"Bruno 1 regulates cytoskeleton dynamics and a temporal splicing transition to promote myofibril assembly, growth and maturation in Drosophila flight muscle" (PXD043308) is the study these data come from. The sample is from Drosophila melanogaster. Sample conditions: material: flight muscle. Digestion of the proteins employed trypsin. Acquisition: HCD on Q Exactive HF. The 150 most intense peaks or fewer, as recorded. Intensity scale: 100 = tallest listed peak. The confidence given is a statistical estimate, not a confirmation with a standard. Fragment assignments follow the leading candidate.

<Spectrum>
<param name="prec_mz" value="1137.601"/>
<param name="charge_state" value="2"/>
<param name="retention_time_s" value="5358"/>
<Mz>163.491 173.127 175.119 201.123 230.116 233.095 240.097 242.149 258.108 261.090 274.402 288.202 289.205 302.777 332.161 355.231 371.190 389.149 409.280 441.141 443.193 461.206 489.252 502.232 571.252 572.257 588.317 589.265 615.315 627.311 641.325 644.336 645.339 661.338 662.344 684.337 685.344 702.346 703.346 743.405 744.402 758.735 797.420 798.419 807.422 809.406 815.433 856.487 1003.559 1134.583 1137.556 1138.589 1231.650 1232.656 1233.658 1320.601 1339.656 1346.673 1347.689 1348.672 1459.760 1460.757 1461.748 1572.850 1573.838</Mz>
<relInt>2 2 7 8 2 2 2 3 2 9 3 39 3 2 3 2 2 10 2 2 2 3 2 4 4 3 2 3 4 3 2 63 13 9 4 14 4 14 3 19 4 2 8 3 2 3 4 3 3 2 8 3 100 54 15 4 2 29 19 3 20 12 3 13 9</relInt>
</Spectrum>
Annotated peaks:
y(1)	175.119
y(2)	288.202
y(6)	644.336
y(7)	743.405
y(8)	856.487
y(9)	1003.559
y(11)	1231.650
y(12)	1346.673
y(13)	1459.760
y(14)	1572.850
b(2)	201.123
b(3)	332.161
b(4)	461.206
b(5)	589.265
b(6)	702.346
b(7)	815.433
y(6)-NH3	627.311
b(4)-H2O	443.193
b(5)-H2O	571.252
b(6)-H2O	684.337
b(7)-H2O	797.420
a(2)	173.127
int. ME-CO	233.095
int. EQ-H2O	240.097
int. QL	242.149
int. EQ	258.108
int. ME	261.090
int. QLL	355.231
int. EQL	371.190
int. MEQ	389.149
int. PMFI	489.252
int. IMEQ	502.232
int. PMFIV	588.317
y(2) 13C	289.205
b(5)-H2O 13C	572.257
y(6) 13C	645.339
b(6)-H2O 13C	685.344
b(6) 13C	703.346
y(7) 13C	744.402
b(7)-H2O 13C	798.419
y(11) 13C	1232.656
y(11) 13C2	1233.658
y(13) 13C	1460.757
y(13) 13C2	1461.748
Candidate peptides:
  SIMEQLLLDPMFIVPGSDIR | 99%
Formula: C102H168N24O30S2
Calculated mass: 2273.1800 Da
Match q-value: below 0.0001
Measured neutral mass: 2273.187 Da
Order not fixed by the main ion series: S1-I2, P10-M11, P15-D18